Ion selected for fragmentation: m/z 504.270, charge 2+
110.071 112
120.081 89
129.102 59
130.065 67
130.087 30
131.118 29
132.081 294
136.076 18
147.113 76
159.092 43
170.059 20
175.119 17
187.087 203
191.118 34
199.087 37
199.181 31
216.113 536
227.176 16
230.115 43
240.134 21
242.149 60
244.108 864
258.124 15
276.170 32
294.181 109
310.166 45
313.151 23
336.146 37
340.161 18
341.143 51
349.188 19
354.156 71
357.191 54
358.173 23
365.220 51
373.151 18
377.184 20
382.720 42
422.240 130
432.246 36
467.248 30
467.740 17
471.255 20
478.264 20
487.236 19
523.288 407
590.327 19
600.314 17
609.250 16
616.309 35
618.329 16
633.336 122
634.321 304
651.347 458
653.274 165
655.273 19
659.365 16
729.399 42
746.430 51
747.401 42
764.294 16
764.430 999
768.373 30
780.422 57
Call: GWLQTGAFK
P(correct): 99%
Bonds covered: 7 of 8 | Protein: Cytochrome c domain-containing protein (Celly_0453, F0R9G6) | Organism: Cellulophaga lytica | Neutral mass: 1006.525 Da | Order not fixed by the main ion series: G1-W2
Peak annotations: {"764.430": "y(7)", "244.108": "b(2)", "216.113": "a(2)", "651.347": "y(6)", "523.288": "y(5)", "634.321": "y(6)-NH3", "422.240": "y(4)", "633.336": "y(6)-H2O", "294.181": "y(2)", "120.081": "immonium F", "147.113": "y(1)", "242.149": "int. LQ", "129.102": "y(1)-H2O", "357.191": "b(3)", "365.220": "y(3)", "159.092": "immonium W", "230.115": "int. QT", "747.401": "y(7)-NH3", "382.720": "y(7)++", "276.170": "y(2)-H2O", "130.087": "y(1)-NH3", "358.173": "int. QTGA", "377.184": "int. TGAF"}

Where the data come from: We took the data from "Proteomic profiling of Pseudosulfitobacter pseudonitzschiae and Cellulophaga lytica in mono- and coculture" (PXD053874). The study's record names Cellulophaga lytica and Pseudosulfitobacter pseudonitzschiae. Experimental condition: material: cells from agar colonies; medium: RMAR agar (1.2% agar). Protein cleavage by trypsin. Instrument and fragmentation method: Orbitrap Exploris 480, HCD.